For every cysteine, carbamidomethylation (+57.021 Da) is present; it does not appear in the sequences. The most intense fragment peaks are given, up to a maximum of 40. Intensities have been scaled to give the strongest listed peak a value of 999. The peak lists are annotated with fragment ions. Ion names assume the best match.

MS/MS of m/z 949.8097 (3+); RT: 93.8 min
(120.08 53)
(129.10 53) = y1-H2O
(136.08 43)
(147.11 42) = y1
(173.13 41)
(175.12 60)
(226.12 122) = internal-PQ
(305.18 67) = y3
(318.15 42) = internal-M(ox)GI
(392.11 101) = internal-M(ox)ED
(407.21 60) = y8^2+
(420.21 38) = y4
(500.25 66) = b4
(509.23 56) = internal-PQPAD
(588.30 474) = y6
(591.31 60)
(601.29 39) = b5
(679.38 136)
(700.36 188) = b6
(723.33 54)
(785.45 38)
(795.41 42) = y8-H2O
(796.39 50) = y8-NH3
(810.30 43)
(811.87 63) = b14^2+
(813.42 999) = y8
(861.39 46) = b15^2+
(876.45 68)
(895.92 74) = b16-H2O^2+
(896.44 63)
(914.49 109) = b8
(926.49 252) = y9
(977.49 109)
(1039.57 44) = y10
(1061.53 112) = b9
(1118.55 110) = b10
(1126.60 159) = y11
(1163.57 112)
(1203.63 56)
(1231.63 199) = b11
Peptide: RDVETVLTM(ox)GIM(ox)EDVSIIPQPADTGK (firm, 99%)
PTMs: oxidation on M9 and oxidation on M12; Monoisotopic mass: 2846.4042 Da; Precursor mass error: +1.1 ppm; Backbone bonds with an ion: 16 of 25; Species: Pisum sativum; Neutral mass: 2846.407 Da; Residues whose order the peaks leave open: R1-E4, L7-T8, M12-D14, P19-Q20, P21-A22, T24-G25

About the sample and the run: Sample organism: Lathyrus oleraceus. Sample conditions: material: chloroplast membrane fraction; extract: sucrose gradient membrane fraction, in-gel tryptic digest. The protease here was trypsin. For these measurements the instrument was Orbitrap Eclipse.